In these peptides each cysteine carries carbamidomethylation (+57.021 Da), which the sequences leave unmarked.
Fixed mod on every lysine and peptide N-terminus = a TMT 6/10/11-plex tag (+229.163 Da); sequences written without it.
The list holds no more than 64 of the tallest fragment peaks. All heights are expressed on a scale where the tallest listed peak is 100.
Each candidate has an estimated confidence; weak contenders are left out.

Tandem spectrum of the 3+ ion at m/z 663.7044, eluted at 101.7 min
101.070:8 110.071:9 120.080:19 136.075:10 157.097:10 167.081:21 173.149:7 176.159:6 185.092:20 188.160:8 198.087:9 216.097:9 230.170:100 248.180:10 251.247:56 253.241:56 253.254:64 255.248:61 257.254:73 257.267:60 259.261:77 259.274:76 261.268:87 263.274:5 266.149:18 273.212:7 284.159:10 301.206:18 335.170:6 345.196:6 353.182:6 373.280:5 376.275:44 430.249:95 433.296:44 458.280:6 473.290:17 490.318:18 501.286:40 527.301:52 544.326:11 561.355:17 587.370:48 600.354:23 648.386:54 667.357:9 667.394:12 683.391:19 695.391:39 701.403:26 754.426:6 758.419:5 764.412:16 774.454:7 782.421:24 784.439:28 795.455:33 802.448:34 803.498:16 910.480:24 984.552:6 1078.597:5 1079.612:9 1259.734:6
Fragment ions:
- 230.170: tag ion
- 587.370: y(3)
- 376.275: y(1)
- 501.286: b(3)
- 802.448: b(6)
- 784.439: b(6)-H2O
- 701.403: b(5)
- 600.354: b(4)
- 683.391: b(5)-H2O
- 490.318: y(2)
- 473.290: a(3)
- 774.454: a(6)
- 984.552: b(8)-H2O
- 345.196: b(1)
Peptide: N[Deamidated]GVVTTISANTNPNK
Confidence: strong, 90%
Lower-ranked matches: none close
Modified residues: deamidation on N1
Chemical formula: C79[13C]8H147N21[15N]2O29
Error: -1.5 ppm
Explained intensity: 24%
Cleavages seen: 8 of 14
Organism: Mytilus galloprovincialis
Residues whose order the peaks leave open: G2-V3, I7-N12

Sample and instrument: The sample material stems from Mytilus galloprovincialis. Recorded for this sample: material: oocytes; multiplexed conditions: seawater control, DMSO 1.5 M, ethylene glycol 1.5 M, each cryoprotectant with flash freezing or monitored slow freezing; fraction: 5. Digestion of the proteins employed trypsin. Spectra were acquired on LTQ Orbitrap Elite.